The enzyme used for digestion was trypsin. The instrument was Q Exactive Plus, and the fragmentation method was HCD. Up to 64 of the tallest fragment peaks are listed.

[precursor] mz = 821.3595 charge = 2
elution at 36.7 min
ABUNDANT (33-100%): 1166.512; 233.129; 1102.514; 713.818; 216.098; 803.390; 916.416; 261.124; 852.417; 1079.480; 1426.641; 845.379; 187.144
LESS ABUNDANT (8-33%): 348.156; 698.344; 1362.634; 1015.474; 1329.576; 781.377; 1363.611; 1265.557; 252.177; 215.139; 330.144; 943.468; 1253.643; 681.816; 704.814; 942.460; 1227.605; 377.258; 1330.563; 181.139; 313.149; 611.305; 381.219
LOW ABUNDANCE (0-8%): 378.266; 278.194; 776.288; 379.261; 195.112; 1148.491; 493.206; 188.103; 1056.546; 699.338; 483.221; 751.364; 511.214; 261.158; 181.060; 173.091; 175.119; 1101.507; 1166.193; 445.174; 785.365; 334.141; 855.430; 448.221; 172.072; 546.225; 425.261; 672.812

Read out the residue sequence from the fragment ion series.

For the precursor at m/z 821.3595 in charge state 2+, the neutral mass is 1640.704 Da.

For the y series, read from the C-terminus and start from water plus a proton (19.018):
y1 181.139: +162.121 = R(+6.02)
y2 252.177: +71.038 = A
y3 381.219: +129.042 = E
y5 611.305: +230.086 = tentatively E + T, order unknown
y6 698.344: +87.039 = S
y7 845.379: +147.035 = M(+15.99)
y8 916.416: +71.037 = A
y9 1079.480: +163.064 = Y
y10 1166.512: +87.032 = S
y11 1329.576: +163.064 = Y
y12 1426.641: +97.065 = P
Whole peptide (MH+) minus the last y ion: 215.07 = tentatively N + T, or Q + S, order unknown

b ions, from the N-terminus, starting at a proton (1.007):
b2 216.098: +215.091 = tentatively N + T, or Q + S, order unknown
b3 313.149: +97.051 = P

So far the sequence reads {215.091}PYSYAM[Oxidation]S{230.086}EAR[Label:13C(6)], with masses in place of the unread parts.

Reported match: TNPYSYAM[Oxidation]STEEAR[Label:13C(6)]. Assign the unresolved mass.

215.091 = TN (calculated 215.091)
230.086 = TE (calculated 230.090)
Whole peptide: calculated 1640.708 Da, measured 1640.704.

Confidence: 0.99
Ion assignments: y(1) (181.139); a(2) (188.103); b(2) (216.098); int(PY-28) (233.129); y(2) (252.177); int(PY) (261.124); b(3) (313.149); int(PYS-18) (330.144); int(PYS) (348.156); y(3) (381.219); b(5)-17 (546.225); y(5) (611.305); y(12)-64^2+ (681.816); y(6) (698.344); y(12)-18^2+ (704.814); y(12)^2+ (713.818); y(7)-64 (781.377); y(7) (845.379); y(8)-64 (852.417); y(8) (916.416); y(9)-64 (1015.474); y(9) (1079.480); y(10)-64 (1102.514); y(10)-18 (1148.491); y(10) (1166.512); y(11) (1329.576); y(12)-64 (1362.634); y(12) (1426.641)